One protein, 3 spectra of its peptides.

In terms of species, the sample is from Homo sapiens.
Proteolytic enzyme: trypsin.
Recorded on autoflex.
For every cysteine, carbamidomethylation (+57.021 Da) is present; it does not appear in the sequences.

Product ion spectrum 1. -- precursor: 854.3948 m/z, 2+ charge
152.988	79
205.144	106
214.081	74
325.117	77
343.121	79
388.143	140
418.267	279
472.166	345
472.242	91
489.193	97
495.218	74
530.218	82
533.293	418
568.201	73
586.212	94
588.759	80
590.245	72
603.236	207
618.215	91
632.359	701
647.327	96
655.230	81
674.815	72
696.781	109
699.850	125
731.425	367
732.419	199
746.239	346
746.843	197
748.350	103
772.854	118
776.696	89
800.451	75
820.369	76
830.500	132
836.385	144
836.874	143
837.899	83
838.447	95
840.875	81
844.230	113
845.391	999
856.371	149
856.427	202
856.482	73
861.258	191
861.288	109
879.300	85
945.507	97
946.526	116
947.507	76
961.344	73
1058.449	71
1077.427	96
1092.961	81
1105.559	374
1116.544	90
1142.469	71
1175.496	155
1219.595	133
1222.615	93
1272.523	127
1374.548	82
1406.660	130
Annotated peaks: 418.267: y4; 533.293: y5 +N[Deamidated]; 632.359: y6 +V; 731.425: y7 +V; 830.500: y8 +V; 945.507: y9 +D; 1105.559: y10 +C; 1219.595: y11 +N; 674.815: y12^2 +E; 746.843: y14^2 +SG; 489.193: b5; 603.236: b6 +N; 1175.496: b11; 343.121: b4-NH3; 472.166: b5-NH3; 586.212: b6-NH3; 746.239: b7-NH3; 861.258: b8-NH3; 1272.523: b12-H2O; 1374.548: b13-NH3; 845.391: parent-H2O^2; 388.143: int SGEN
Potential peptides:
- QSSGENCDVVVN[Deamidated]TLGK | 0.99

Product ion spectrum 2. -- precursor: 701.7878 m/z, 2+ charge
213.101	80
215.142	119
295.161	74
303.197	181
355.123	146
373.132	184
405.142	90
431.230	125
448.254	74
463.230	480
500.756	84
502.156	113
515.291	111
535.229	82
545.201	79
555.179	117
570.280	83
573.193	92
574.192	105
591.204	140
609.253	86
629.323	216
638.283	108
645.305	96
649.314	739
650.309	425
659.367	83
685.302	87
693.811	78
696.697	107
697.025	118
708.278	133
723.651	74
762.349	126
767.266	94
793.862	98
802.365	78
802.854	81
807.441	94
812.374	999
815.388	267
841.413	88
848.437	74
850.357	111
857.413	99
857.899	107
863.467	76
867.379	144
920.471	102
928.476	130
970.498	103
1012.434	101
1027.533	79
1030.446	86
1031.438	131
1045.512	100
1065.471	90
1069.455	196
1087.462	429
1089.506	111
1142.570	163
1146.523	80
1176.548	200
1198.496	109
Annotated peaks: 303.197: y3 +GVK; 463.230: y4 +C; 649.314: y5 +W; 812.374: y6 +Y; 1030.446: y7 +W[Dioxidation]; 1087.462: y8 +G; 373.132: b4; 591.204: b5 +W[Dioxidation]; 1198.496: y9-H2O; 355.123: b4-H2O; 573.193: b5-H2O; 405.142: int EGW[Dioxidation]
Potential peptides:
- ADEGW[Dioxidation]YWCGVK | 0.90

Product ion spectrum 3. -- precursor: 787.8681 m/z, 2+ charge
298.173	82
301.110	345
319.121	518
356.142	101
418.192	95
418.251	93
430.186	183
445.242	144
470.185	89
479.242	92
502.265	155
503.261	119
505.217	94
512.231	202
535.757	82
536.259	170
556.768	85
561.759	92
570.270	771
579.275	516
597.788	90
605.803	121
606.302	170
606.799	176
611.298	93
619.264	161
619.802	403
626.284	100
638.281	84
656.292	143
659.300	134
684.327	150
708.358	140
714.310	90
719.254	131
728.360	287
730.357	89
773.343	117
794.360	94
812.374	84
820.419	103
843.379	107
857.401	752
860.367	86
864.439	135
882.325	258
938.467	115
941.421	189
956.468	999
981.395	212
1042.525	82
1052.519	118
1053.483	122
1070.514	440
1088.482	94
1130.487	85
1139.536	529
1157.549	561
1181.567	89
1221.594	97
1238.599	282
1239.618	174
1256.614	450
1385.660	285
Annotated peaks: 319.121: y3 +EGN; 418.192: y4 +V; 505.217: y5 +S; 619.264: y6 +N; 1130.487: y11; 298.173: b3 +SPI; 445.242: b4 +F; 502.265: b5 +G; 728.360: b7 +PE; 857.401: b8 +E; 956.468: b9 +V; 1070.514: b10 +N; 1157.549: b11 +S; 1256.614: b12 +V; 1385.660: b13 +E; 301.110: y3-H2O; 938.467: b9-H2O; 1053.483: b10-NH3; 1139.536: b11-H2O; 1238.599: b12-H2O; 356.142: int PEE
Potential peptides:
- SPIFGPEEVNSVEGN | 0.98

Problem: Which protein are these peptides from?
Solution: Polymeric immunoglobulin receptor (PIGR, P01833).

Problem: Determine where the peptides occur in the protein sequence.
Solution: SPIFGPEEVNSVEGN (20-34), QSSGENCDVVVNTLGK (273-288), ADEGWYWCGVK (537-547).

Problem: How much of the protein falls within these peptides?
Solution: Coverage: 42 of 764 residues, 5%.